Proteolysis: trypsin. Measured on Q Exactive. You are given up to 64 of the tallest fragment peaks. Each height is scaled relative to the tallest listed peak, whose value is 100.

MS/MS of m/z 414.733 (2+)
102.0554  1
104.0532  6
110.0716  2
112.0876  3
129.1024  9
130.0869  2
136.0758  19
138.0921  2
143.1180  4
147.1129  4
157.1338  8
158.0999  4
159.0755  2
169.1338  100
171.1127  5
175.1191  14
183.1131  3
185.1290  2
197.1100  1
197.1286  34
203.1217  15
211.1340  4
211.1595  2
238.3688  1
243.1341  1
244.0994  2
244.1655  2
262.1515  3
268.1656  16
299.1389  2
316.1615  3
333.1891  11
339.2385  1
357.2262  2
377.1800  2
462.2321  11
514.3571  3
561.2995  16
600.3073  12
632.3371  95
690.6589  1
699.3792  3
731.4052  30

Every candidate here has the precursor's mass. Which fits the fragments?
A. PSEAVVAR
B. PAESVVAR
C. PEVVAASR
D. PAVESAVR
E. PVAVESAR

Option: E; peptide: PVAVESAR. Ion types: b and y; matched: 2 for A, 2 for B, 4 for C, 4 for D and 8 for E.

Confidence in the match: confident
Peak labels: 102.0554 [E immonium], 112.0876 [R-NH3 immonium], 143.1180 [int(VA-CO)], 159.0755 [int(SA)], 169.1338 [a2], 171.1127 [int(VA)], 175.1191 [y1], 197.1286 [b2], 268.1656 [b3], 316.1615 [y3-NH3], 333.1891 [y3], 462.2321 [y4], 561.2995 [y5], 632.3371 [y6], 731.4052 [y7]